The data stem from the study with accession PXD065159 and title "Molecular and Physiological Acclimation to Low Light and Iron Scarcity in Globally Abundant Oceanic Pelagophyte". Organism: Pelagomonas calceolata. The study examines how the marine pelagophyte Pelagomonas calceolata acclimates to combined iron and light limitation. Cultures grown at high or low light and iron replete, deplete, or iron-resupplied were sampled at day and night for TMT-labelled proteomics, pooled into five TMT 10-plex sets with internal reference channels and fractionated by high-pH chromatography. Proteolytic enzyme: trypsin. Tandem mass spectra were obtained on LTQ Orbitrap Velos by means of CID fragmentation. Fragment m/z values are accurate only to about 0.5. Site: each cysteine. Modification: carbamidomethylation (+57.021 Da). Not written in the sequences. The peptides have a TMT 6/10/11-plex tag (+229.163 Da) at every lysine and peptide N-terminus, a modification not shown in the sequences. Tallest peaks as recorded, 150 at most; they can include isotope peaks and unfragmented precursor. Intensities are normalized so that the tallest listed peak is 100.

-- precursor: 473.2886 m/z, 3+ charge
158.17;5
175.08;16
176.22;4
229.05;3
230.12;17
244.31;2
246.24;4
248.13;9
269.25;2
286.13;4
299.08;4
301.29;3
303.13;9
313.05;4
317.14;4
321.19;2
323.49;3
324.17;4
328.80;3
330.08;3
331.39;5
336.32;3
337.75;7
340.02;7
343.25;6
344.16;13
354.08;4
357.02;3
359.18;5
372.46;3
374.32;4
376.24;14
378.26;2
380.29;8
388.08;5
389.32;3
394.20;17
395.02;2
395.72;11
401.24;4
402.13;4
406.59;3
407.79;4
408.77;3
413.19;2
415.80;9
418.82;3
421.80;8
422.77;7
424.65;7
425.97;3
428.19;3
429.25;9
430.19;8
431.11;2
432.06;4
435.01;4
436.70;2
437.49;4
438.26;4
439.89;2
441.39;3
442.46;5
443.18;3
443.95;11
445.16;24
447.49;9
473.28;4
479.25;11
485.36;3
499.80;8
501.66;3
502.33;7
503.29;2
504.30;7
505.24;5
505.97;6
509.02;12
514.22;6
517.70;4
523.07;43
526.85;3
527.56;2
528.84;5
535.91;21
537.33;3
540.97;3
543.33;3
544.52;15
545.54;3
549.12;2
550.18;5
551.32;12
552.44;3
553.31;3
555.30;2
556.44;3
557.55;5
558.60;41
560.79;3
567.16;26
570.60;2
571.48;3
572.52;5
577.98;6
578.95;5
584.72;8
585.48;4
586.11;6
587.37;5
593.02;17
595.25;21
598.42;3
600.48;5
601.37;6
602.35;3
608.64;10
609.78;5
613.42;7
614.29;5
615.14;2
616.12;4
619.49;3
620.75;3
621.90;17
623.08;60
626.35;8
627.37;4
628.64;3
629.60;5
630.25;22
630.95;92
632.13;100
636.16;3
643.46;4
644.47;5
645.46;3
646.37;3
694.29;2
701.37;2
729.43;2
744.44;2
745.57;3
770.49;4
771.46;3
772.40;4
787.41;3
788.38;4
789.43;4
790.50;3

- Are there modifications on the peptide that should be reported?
  No modification to report.

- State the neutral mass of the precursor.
  1416.844 Da, where the mass equals 3 times (m/z − 1.00728).

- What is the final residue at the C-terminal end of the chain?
  Arginine [R].

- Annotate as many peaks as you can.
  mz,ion
175.08,y1 +R
303.13,y2 +Q
551.32,y7++
317.14,b1 +S
394.20,b3++ +KL
523.07,b5++ +EQ
558.60,b6++ +A

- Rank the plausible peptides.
  SKLEQAQR
Certainty: very strong, 99%

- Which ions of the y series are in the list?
  y1, y2 and y7.

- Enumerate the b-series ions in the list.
  b1, b3, b5 and b6.

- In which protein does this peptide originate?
  Uncharacterized protein (PECAL_1P11700, A0A8J2S6M6), residues 217 to 224.

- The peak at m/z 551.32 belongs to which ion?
  The ion y7++ gives the peak at m/z 551.32; it corresponds to the last 7 residues (KLEQAQR), charge 2+.